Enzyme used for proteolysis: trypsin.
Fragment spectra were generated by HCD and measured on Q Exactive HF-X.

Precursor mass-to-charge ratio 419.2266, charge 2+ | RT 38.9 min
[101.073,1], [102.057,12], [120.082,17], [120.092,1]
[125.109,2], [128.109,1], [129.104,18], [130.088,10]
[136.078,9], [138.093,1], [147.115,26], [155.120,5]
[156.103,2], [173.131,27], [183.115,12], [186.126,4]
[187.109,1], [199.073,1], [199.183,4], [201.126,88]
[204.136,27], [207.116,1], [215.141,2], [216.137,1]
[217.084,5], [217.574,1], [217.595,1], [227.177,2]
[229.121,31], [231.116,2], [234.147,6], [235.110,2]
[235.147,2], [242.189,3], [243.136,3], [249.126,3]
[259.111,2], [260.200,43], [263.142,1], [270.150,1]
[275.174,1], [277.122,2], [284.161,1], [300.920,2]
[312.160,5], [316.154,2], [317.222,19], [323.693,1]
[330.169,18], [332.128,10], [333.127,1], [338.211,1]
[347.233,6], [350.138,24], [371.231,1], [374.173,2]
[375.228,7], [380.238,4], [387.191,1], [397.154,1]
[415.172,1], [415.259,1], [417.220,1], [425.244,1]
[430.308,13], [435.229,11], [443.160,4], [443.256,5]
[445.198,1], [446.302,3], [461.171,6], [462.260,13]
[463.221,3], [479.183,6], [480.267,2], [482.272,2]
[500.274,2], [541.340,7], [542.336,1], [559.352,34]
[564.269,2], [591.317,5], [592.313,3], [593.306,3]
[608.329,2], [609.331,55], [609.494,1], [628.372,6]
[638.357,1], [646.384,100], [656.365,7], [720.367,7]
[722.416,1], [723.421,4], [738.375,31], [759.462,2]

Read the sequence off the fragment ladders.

Precursor m/z = 419.2266, charge = 2+, neutral mass = 836.439 Da.

y series, reading in from the C-terminus, initial value water plus a proton (19.018):
y1 147.115: +128.097 = K
y2 260.200: +113.085 = L/I
y3 375.228: +115.028 = D
y4 462.260: +87.032 = S
y5 609.331: +147.071 = F
y6 738.375: +129.044 = E
From the last y ion up to MH+: 99.07 = V

Start at 1.007 (a proton) and follow the b series from the N-terminus:
b2 229.121: +228.114 = perhaps D + L/I, or E + V (order unknown)
b4 463.221: +234.100 = perhaps A + Y, or F + S, or H + P (order unknown)
Interval from the last b ion to the full peptide (MH+ less H2O): 356.21 = a stretch that the mass alone does not identify

VEFSDIK matches; calculated mass 836.428 Da. The masses do not tell L from I, so that choice is not read from the ladders.

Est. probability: 99%
Marked peaks:
a2 201.13
y5 609.33
y2 260.20
b2 229.12
y6 738.38
y1 147.12
FSD internal 350.14
y1-H2O 129.10
imm F 120.08
y4 462.26
imm E 102.06
a4 435.23
y1-NH3 130.09
FSD-H2O internal 332.13
y6-H2O 720.37
y3 375.23
EFSD internal 479.18
y5-H2O 591.32
y2-H2O 242.19
b4 463.22
SDI internal 316.15